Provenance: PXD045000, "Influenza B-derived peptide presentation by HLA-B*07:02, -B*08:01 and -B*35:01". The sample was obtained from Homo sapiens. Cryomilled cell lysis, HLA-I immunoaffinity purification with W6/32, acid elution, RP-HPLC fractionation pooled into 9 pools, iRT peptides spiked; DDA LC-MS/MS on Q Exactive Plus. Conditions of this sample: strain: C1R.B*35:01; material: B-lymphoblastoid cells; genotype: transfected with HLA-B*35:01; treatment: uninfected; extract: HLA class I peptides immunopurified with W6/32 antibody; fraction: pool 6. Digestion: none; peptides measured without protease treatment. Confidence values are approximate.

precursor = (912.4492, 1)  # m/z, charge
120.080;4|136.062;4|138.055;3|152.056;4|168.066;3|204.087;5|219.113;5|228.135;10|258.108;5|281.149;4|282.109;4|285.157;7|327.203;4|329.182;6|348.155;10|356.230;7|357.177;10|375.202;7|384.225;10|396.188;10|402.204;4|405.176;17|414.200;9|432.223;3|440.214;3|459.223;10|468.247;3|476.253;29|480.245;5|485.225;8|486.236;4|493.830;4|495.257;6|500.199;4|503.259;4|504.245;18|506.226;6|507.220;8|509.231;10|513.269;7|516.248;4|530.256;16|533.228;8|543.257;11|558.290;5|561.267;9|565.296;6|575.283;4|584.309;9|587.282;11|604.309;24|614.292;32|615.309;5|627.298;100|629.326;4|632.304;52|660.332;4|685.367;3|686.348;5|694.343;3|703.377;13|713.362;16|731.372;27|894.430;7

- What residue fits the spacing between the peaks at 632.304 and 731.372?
  With a residue mass of 99.068, valine (V) matches the gap of 99.068.

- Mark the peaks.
  y2 +VY = 281.149 | y6 = 565.296 | y7 +E = 694.343 | b2 +FA = 219.113 | b3 +E = 348.155 | b4 +G = 405.176 | b5 +V = 504.245 | b6 +G = 561.267 | b7 +A = 632.304 | b8 +V = 731.372 | b5-H2O = 486.236 | b6-H2O = 543.257 | b7-H2O = 614.292 | b8-H2O = 713.362 | a5 = 476.253 | a7 = 604.309 | a8 = 703.377 | precursor-H2O = 894.430 | int(VGA) = 228.135 | int(AEG) = 258.108 | int(GVGA) = 285.157 | int(VGAV) = 327.203 | int(AEGV) = 357.177 | immonium F = 120.080

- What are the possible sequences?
  FAEGVGAVY
P(correct): 0.99
Alternative assignments: none in contention

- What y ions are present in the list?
  y2, y6 and y7.

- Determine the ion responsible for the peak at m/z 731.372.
  The peak at m/z 731.372 is assigned to b8, which represents the first 8 residues (FAEGVGAV), charge 1+.